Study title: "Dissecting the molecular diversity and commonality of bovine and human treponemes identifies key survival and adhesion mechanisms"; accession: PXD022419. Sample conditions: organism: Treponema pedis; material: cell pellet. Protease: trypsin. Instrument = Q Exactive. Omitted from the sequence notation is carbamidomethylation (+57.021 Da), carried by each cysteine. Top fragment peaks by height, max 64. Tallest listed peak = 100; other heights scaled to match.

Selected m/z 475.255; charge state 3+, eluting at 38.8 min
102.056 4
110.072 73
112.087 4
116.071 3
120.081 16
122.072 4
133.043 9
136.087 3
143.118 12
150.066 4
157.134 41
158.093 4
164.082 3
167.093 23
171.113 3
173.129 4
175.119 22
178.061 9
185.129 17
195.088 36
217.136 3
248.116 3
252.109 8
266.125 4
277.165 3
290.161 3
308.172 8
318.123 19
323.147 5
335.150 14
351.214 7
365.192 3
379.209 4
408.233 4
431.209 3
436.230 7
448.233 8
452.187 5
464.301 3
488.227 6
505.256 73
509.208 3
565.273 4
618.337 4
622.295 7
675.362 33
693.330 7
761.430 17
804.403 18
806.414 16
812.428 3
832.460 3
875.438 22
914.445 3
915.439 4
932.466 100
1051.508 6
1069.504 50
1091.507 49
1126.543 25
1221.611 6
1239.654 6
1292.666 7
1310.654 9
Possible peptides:
  IAIGHGAEGIGLCR: 0.99
Modified residues: only the fixed ones
Chemical formula: C60H102N20O18S
Matched intensity: 74%
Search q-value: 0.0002
Precursor neutral mass: 1422.743 Da
Stretches of unproven order: G4-H5
Peaks accounted for:
102.056 4 immonium E
110.072 73 immonium H
112.087 4 immonium R-NH3
116.071 3 unknown
120.081 16 unknown
122.072 4 unknown
133.043 9 immonium C(cam)
136.087 3 unknown
143.118 12 internal IG-CO
150.066 4 unknown
157.134 41 a2
158.093 4 y1-NH3
164.082 3 unknown
167.093 23 internal GH-CO
171.113 3 internal IG
173.129 4 unknown
175.119 22 y1
178.061 9 unknown
185.129 17 b2
195.088 36 internal GH
217.136 3 unknown
248.116 3 unknown
252.109 8 internal GHG
266.125 4 internal HGA
277.165 3 unknown
290.161 3 unknown
308.172 8 internal IGH
318.123 19 y2-NH3
323.147 5 internal GHGA
335.150 14 y2
351.214 7 unknown
365.192 3 internal IGHG
379.209 4 internal AIGH
408.233 4 unknown
431.209 3 y3-NH3
436.230 7 unknown
448.233 8 y3
452.187 5 unknown
464.301 3 unknown
488.227 6 y4-NH3
505.256 73 y4
509.208 3 unknown
565.273 4 unknown
618.337 4 y5
622.295 7 unknown
675.362 33 y6
693.330 7 unknown
761.430 17 unknown
804.403 18 y7
806.414 16 b9
812.428 3 unknown
832.460 3 unknown
875.438 22 y8
914.445 3 y9-H2O
915.439 4 y9-NH3
932.466 100 y9
1051.508 6 y10-H2O
1069.504 50 unknown
1091.507 49 unknown
1126.543 25 y11
1221.611 6 y12-H2O
1239.654 6 unknown
1292.666 7 y13-H2O
1310.654 9 y13